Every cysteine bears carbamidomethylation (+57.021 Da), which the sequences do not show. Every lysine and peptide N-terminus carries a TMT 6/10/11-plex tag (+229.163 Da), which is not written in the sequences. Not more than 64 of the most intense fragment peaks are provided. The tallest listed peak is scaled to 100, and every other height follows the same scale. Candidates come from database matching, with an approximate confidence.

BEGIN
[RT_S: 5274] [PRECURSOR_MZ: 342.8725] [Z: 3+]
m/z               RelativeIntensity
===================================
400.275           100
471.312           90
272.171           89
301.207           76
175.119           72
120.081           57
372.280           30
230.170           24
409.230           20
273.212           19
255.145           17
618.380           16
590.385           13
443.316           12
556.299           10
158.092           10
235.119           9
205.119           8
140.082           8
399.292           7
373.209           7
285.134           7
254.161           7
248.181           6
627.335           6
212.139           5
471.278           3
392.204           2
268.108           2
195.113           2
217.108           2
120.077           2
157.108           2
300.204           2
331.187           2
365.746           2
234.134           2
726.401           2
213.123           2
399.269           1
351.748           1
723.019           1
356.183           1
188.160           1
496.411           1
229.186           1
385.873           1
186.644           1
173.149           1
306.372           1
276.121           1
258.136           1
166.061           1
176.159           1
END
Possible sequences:
1. AVAFHPR - 0.99
Calculated monoisotopic mass: 1025.5973 Da
Matched intensity: 91%
Bond coverage: 6 of 6
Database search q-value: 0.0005
Residues whose order the peaks leave open: none
Matched peaks:
Imm-F 120.081
y1-H2O 157.108
y1-NH3 158.092
y1 175.119
y3²⁺ 205.119
intact tag 230.170
int. HP 235.119
y2-H2O 254.161
y2-NH3 255.145
y2 272.171
a1 273.212
int. FH 285.134
b1 301.207
a2 372.280
y3-NH3 392.204
b2 400.275
y3 409.230
a3 443.316
b3 471.312
y4 556.299
a4 590.385
b4 618.380
y5 627.335
y6 726.401

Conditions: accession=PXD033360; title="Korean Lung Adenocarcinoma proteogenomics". The sample was obtained from Homo sapiens. Enzymatic digestion was performed using trypsin. MS/MS on Q Exactive, fragmentation by HCD.